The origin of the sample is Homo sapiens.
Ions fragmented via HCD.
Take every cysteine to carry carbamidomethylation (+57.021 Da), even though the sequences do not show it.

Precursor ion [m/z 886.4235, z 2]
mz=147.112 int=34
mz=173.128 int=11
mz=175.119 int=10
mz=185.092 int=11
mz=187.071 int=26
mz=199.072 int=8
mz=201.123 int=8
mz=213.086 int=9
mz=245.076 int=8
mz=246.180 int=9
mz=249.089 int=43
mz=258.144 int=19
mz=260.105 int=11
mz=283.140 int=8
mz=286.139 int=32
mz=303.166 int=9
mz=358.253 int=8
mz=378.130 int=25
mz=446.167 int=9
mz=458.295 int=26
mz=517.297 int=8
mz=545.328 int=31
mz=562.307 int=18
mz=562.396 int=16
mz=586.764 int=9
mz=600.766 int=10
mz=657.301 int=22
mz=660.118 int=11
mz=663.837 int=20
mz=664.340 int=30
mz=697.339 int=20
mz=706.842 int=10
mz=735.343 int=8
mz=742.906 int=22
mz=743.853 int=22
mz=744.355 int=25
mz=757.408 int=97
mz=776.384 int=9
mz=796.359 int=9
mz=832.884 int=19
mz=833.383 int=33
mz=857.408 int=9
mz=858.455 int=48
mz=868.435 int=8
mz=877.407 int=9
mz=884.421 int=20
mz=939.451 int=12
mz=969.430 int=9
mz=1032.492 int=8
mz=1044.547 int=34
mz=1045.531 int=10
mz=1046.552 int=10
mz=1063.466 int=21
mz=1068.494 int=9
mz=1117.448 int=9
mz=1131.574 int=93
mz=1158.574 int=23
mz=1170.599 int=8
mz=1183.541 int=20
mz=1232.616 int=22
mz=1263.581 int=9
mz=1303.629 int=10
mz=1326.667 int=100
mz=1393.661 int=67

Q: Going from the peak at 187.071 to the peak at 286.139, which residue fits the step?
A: The two peaks differ by 99.068; this matches valine (V), residue mass 99.068.

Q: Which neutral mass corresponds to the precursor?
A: From (m/z − 1.00728) × 2 we get 1770.832 Da.

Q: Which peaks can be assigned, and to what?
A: y12 (1326.667), y7 (757.408), y8 (858.455), y1 (147.112), b3 (286.139), y5 (545.328), y12 2+ iso1 (664.340), y4 (458.295), b2 (187.071), y13 2+ iso1 (744.355), y10 (1158.574), y13 2+ (743.853), y12 2+ (663.837), a3 (258.144), internal SP (185.092), internal VC (260.105), b4 (446.167), internal PD (213.086), parent-H2O 2+ (877.407), y13-NH3 2+ (735.343), internal PAN (283.140)

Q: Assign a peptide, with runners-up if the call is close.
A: GEVCPANWTPDSPTIK (confidence 99%)

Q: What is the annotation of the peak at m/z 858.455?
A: Ion: y8. m/z: 858.455. Corresponds to the last 8 residues (TPDSPTIK), charge 1+.